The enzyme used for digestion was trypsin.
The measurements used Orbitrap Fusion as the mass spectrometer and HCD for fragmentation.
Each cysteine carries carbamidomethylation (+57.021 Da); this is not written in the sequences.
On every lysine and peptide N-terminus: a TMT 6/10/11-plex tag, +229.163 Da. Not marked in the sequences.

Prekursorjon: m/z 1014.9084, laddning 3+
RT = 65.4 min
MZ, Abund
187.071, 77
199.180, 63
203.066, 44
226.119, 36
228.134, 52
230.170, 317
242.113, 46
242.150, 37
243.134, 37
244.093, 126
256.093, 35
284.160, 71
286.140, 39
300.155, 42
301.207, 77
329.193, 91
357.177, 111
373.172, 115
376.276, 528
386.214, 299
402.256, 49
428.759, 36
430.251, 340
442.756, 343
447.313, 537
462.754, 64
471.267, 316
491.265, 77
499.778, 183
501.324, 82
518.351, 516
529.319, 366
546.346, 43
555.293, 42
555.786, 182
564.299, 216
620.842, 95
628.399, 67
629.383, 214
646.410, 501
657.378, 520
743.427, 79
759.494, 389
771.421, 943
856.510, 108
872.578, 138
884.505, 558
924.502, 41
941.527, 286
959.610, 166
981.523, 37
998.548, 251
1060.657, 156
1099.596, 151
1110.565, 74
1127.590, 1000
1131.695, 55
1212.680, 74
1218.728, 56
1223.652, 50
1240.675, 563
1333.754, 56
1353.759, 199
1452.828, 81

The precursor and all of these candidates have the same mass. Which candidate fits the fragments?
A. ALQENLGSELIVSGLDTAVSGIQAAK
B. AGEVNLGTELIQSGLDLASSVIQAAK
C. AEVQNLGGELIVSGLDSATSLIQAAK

The peptide is AEVQNLGGELIVSGLDSATSLIQAAK (C). b and y ions with a match: 6 for A, 6 for B and 23 for C.

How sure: very strong, 99%
Assigned peaks: 187.071 internal-GE, 203.066 internal-DS, 228.134 internal-VQ, 230.170 intact tag, 242.150 internal-IQ, 243.134 internal-EL, 244.093 internal-GGE, 286.140 internal-GLD, 300.155 internal-GEL, 301.207 b1, 357.177 internal-EVQ, 373.172 internal-SGLD, 376.276 y1, 402.256 a2, 430.251 b2, 447.313 y2, 501.324 a3, 518.351 y3, 529.319 b3, 628.399 y4-H2O, 629.383 y4-NH3, 646.410 y4, 657.378 b4, 743.427 y13-H2O++, 759.494 y5, 771.421 b5, 856.510 a6, 872.578 y6, 884.505 b6, 924.502 b7-NH3, 941.527 b7, 959.610 y7, 981.523 b8-NH3, 998.548 b8, 1060.657 y8, 1099.596 a9, 1110.565 b9-NH3, 1127.590 b9, 1131.695 y9, 1212.680 a10, 1218.728 y10, 1223.652 b10-NH3, 1240.675 b10, 1333.754 y11, 1353.759 b11, 1452.828 b12